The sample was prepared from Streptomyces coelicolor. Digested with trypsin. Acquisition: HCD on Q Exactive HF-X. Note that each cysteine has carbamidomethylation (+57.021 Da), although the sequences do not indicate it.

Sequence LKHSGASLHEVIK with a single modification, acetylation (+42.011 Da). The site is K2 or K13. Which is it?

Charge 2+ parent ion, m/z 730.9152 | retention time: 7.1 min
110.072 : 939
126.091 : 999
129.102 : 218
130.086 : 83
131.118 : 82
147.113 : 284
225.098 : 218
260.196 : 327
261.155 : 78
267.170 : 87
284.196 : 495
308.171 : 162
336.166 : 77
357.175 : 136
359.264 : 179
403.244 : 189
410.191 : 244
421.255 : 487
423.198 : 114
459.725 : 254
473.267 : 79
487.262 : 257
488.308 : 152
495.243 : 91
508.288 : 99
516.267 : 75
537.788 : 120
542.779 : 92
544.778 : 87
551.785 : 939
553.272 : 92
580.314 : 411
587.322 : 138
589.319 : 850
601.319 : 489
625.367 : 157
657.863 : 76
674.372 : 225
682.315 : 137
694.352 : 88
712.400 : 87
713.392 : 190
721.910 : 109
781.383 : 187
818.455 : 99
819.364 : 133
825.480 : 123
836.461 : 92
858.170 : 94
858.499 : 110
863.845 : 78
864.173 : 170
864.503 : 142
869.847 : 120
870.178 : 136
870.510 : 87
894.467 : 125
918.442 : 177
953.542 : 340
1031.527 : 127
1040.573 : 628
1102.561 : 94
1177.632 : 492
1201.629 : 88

The site that agrees with b10(2+) at 551.785, y11(2+) at 589.319 and y10 at 1040.573 is K2 and not K13. Assigned site K2: LK[+42.0106]HSGASLHEVIK.

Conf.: 99%
Assignments:
- Imm-K(ac)-NH3, 126.091
- Imm-H, 110.072
- b10(2+), 551.785
- y11(2+), 589.319
- y10, 1040.573
- b2, 284.196
- y11, 1177.632
- b11(2+), 601.319
- b3, 421.255
- y11-H2O(2+), 580.314
- y9, 953.542
- y2, 260.196
- y1, 147.113
- b9(2+), 487.262
- y12(2+), 674.372
- y1-H2O, 129.102
- internal HS, 225.098
- b3-H2O, 403.244
- y3, 359.264
- internal K[+42.0106]H, 308.171
- y5, 625.367
- y4, 488.308
- y7, 825.480
- parent-H2O(2+), 721.910
- b4, 508.288
- b8-H2O, 818.455
- b10, 1102.561
- b8, 836.461
- b10-H2O(2+), 542.779
- b11, 1201.629
- b2-NH3, 267.170
- y1-NH3, 130.086
- b12(2+), 657.863